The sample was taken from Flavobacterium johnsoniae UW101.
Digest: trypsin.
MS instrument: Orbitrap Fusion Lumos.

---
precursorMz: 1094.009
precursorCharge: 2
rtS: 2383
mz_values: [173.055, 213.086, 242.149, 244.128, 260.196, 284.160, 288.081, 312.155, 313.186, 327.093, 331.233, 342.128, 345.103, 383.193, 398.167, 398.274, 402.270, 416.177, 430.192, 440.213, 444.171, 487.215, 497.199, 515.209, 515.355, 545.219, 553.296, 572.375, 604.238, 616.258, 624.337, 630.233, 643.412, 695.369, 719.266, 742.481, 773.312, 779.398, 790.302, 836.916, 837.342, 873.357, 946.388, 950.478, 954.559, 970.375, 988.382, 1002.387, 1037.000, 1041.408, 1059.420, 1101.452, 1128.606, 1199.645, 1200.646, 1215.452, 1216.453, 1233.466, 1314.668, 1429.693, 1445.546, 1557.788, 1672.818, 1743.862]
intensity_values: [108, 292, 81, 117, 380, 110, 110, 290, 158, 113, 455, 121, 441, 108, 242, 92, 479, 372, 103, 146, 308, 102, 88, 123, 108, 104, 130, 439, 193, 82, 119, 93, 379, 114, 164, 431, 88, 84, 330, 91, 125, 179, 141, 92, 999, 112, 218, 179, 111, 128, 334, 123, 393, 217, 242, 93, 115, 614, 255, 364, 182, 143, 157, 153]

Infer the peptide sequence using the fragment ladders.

Taking the precursor at m/z 1094.009 with its charge of 2+, we get a neutral mass of 2186.003 Da.

Series: y; read from: C-terminus; start: water plus a proton (19.018):
y2 260.196: +241.178 = possibly K + L/I
y3 331.233: +71.037 = A
y4 402.270: +71.037 = A
y5 515.355: +113.085 = L/I
y6 572.375: +57.020 = G
y7 643.412: +71.037 = A
y8 742.481: +99.069 = V
y10 954.559: +212.078 = possibly D + P
y? 1128.606: +174.047 = a gap consistent with S + S
y? 1199.645: +71.039 = A
y? 1314.668: +115.023 = D
y? 1429.693: +115.025 = D
y? 1557.788: +128.095 = K
y? 1672.818: +115.030 = D
y? 1743.862: +71.044 = A
From the final y ion to the full peptide (MH+): 443.15 = unidentified residues

Starting from a proton (1.007), the b series reads from the N-terminus:
b2 173.055: +172.048 = possibly D + G
b3 288.081: +115.026 = D
b4 345.103: +57.022 = G
b5 444.171: +99.068 = V
b6 515.209: +71.038 = A
b7 630.233: +115.024 = D
b9 873.357: +243.124 = possibly D + K, or R + S
b10 988.382: +115.025 = D
b11 1059.420: +71.038 = A
b? 1233.466: +174.046 = a gap consistent with S + S
b? 1445.546: +212.080 = possibly D + P

The steps fix (172.048 Da)DGVADKDDA(174.046 Da)(212.080 Da)VAGLAA(241.178 Da), where a mass stands for residues that they leave open. L = Leu or Ile.

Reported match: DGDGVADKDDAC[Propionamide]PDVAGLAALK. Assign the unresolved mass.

Gap 172.048 -> DG (172.048)
Gap 174.046 -> C[Propionamide] (174.046)
Gap 212.080 -> PD (212.080)
Gap 241.178 -> LK (241.179)
The whole peptide comes to 2186.016 Da, against 2186.003 measured.

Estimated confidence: probable
Interpreted peaks:
b2: 173.055
int(PD): 213.086
int(AGL): 242.149
int(DK): 244.128
y2: 260.196
b3: 288.081
int(PDV): 312.155
int(AGLA): 313.186
b4-H2O: 327.093
y3: 331.233
b4: 345.103
int(PDVA): 383.193
y4: 402.270
a5: 416.177
int(ADKD): 430.192
int(PDVAG): 440.213
b5: 444.171
a6: 487.215
b6-H2O: 497.199
b6: 515.209
y5: 515.355
int(PDVAGL): 553.296
y6: 572.375
b7: 630.233
y7: 643.412
y8: 742.481
y15++: 779.398
y16++: 836.916
b9: 873.357
y19++: 950.478
y10: 954.559
b10-H2O: 970.375
b10: 988.382
b11-H2O: 1041.408
b11: 1059.420
y11: 1128.606
y12: 1199.645
y12 M+1: 1200.646
b12-H2O: 1215.452
b12-H2O M+1: 1216.453
b12: 1233.466
y13: 1314.668
y14: 1429.693
b14: 1445.546
y15: 1557.788
y16: 1672.818
y17: 1743.862